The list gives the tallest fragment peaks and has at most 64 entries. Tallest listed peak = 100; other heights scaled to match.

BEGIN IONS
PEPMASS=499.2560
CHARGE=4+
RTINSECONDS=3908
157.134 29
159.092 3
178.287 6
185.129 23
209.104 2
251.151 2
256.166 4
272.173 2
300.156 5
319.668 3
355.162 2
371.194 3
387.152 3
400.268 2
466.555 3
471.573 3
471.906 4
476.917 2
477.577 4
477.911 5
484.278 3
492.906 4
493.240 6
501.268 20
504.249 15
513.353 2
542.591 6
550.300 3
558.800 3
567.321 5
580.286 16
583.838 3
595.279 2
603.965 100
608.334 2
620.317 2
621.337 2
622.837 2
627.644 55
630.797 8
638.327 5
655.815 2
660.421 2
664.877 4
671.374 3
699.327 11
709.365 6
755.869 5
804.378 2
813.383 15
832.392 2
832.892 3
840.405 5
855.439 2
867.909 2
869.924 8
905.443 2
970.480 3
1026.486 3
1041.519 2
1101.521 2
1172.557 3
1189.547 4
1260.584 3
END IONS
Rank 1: LAALDLHAYWMAHPQEK
Confidence: confident, 99%
Other contenders: none in contention
Formula: C92H136N24O24S; Intensity explained: 81%; Taxon: Escherichia coli; Precursor neutral mass: 1992.995 Da; Order not shown by the fragments: P14-K17
Marked peaks: a2 = 157.134, W immonium = 159.092, b2 = 185.129, int HA = 209.104, int LH = 251.151, b3 = 256.166, int ALD = 300.156, y5++ = 319.668, int PQE = 355.162, int AALD = 371.194, y11+++ = 466.555, b5 = 484.278, y4 = 501.268, y12+++ = 504.249, y13+++ = 542.591, y14+++ = 580.286, y9++ = 595.279, y15+++ = 603.965, y5-H2O = 620.317, y16+++ = 627.644, y10++ = 630.797, y5 = 638.327, y11++ = 699.327, y6 = 709.365, y12++ = 755.869, y13-H2O++ = 804.378, y13++ = 813.383, y7 = 840.405, y14++ = 869.924, y15++ = 905.443, y8 = 1026.486, y9 = 1189.547, y10 = 1260.584

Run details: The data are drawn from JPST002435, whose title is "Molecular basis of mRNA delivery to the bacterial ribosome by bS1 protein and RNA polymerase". Species of origin: Escherichia coli. Sample details: fraction: peptide SEC fraction 10. The sample was digested using trypsin. Precursors were fragmented using HCD; instrument: Orbitrap Fusion Lumos.